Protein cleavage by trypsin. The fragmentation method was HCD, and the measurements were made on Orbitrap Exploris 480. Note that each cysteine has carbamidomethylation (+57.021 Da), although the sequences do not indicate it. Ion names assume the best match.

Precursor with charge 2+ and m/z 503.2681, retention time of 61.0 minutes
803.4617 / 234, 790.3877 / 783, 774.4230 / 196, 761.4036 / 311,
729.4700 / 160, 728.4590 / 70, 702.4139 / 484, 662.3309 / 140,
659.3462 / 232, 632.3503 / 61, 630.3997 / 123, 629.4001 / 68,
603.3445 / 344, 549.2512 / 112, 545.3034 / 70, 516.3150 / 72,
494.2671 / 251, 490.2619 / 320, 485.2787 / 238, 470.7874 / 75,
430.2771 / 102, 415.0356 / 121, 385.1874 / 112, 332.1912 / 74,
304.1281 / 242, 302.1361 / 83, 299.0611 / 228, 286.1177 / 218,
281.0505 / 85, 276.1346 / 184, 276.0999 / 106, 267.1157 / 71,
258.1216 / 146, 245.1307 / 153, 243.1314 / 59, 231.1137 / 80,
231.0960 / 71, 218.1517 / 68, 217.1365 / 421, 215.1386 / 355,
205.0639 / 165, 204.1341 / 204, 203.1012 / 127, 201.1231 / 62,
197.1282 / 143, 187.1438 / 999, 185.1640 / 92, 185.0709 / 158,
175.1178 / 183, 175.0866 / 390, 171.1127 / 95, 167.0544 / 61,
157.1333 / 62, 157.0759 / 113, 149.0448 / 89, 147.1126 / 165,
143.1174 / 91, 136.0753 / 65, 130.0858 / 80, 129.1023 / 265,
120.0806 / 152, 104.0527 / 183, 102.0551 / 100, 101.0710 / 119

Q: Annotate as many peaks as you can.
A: 102.0551 = imm E, 104.0527 = imm M, 129.1023 = y1-H2O, 130.0858 = y1-NH3, 147.1126 = y1, 217.1365 = a2, 231.0960 = y4-NH3++, 245.1307 = b2, 494.2671 = prec-H2O++, 549.2512 = y5, 662.3309 = y6, 761.4036 = y7

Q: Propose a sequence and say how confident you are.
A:
- MIVIADESK: confident
Looks chimeric with: TIMNDALAR (2+, m/z 502.76): 175.1178 = y1, 215.1386 = b2, 430.2771 = y4, 545.3034 = y5, 659.3462 = y6, 790.3877 = y7